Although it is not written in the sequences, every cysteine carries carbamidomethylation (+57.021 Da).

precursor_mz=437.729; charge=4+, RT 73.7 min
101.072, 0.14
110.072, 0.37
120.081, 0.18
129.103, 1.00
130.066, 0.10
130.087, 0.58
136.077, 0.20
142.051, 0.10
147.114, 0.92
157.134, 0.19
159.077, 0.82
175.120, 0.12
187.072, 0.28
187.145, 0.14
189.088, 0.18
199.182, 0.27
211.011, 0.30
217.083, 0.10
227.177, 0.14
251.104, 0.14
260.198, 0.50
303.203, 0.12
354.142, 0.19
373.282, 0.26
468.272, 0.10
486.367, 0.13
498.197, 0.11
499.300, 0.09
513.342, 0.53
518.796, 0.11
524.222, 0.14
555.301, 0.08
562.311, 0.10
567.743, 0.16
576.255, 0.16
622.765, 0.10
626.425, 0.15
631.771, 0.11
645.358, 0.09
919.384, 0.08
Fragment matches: 147.114 [y1 +K], 260.198 [y2 +I], 373.282 [y3 +I], 187.145 [y3^2], 486.367 [y4 +L], 217.083 [b2 +SE], 354.142 [b3 +H], 919.384 [b7], 524.222 [b8^2 +Q], 567.743 [b9^2 +S], 631.771 [b10^2 +Q], 129.103 [y1-H2O], 130.087 [y1-NH3], 622.765 [b10-H2O^2], 189.088 [a2], 199.182 [int. LI-CO], 227.177 [int. LI], 101.072 [immonium Q], 110.072 [immonium H]
Call: SEHWNQHQSQLIIK (99%)
Modified residues: none | Elemental formula: C77H118N24O23 | Share of listed intensity explained: 57% | Cleavages seen: 9 of 13 | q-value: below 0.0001 | Protein match: GH04973p (Dmel\CG10194, Q9VIV6) | Position in protein: 322-335 | Protein's organism: Drosophila melanogaster | Measured neutral mass: 1746.887 Da

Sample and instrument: Source organism: Drosophila melanogaster. The proteins were cleaved with trypsin. The spectra were recorded with HCD fragmentation.